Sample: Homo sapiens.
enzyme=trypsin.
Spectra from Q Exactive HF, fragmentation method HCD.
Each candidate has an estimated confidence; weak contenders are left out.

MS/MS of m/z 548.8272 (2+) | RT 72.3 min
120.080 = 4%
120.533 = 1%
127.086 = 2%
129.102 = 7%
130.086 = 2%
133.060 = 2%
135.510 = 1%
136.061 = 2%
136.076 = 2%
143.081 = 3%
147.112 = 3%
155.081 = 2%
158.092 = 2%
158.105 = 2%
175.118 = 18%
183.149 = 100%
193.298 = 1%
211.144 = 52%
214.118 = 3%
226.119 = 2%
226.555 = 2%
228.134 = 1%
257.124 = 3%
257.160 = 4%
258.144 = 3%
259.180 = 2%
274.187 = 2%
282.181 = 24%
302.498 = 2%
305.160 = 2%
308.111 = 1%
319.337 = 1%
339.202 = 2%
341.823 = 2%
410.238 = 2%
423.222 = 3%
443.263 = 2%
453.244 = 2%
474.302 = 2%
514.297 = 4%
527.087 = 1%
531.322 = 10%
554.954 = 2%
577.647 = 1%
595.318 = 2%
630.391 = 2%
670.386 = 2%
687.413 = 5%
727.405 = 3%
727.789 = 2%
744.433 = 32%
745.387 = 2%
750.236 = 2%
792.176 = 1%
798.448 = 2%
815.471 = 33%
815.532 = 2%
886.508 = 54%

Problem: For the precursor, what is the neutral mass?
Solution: Applying (m/z − 1.00728) × 2 yields 1095.640 Da.

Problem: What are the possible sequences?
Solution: LPAALQAASVR (95%)

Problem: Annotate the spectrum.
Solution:
internal-AA: 143.081
y1-NH3: 158.092
y1: 175.118
a2: 183.149
b2: 211.144
y2-NH3: 257.160
internal-ASV: 258.144
y2: 274.187
b3: 282.181
y7-NH3: 727.405
y7: 744.433
y8-NH3: 798.448
y8: 815.471
y9: 886.508

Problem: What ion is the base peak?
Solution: That peak, m/z 183.149, is a2: the first 2 residues (LP), charge 1+, minus CO.

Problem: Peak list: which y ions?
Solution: y1, y2, y7, y8 and y9.